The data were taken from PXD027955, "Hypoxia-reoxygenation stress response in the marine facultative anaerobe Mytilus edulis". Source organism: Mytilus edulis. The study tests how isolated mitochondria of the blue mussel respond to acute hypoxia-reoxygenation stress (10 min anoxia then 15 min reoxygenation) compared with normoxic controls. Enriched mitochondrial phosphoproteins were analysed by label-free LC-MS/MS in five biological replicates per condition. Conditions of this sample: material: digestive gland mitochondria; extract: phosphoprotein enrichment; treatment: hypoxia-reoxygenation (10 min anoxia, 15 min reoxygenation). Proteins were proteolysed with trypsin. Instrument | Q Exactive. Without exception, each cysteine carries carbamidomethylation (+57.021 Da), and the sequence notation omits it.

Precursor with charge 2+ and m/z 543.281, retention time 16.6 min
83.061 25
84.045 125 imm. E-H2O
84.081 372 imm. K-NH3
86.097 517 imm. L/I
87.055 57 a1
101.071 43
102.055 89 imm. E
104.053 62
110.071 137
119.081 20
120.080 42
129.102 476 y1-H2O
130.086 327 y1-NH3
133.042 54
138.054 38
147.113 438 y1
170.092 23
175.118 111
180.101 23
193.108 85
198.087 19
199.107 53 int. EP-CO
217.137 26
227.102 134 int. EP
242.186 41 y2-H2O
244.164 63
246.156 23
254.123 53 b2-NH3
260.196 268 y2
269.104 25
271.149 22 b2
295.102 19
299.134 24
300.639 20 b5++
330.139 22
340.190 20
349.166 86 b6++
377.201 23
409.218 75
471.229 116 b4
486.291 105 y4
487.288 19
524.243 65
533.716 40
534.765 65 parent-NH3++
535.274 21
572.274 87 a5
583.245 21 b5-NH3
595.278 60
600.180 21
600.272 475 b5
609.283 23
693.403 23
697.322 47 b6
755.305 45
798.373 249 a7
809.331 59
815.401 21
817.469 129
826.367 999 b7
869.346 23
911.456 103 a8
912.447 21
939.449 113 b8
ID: NRAEEPEIK (very strong, 99%)
Mods: none | Chemical formula: C45H76N14O17 | Calculated monoisotopic mass: 1084.5513 Da | Explained intensity: 78% | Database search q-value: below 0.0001 | Protein: ABCD3 (MEDL_44796, A0A8S3TNV2) | Location: 35-43 | Measured neutral mass: 1084.547 Da | Order not fixed by the main ion series: N1-R2, A3-E4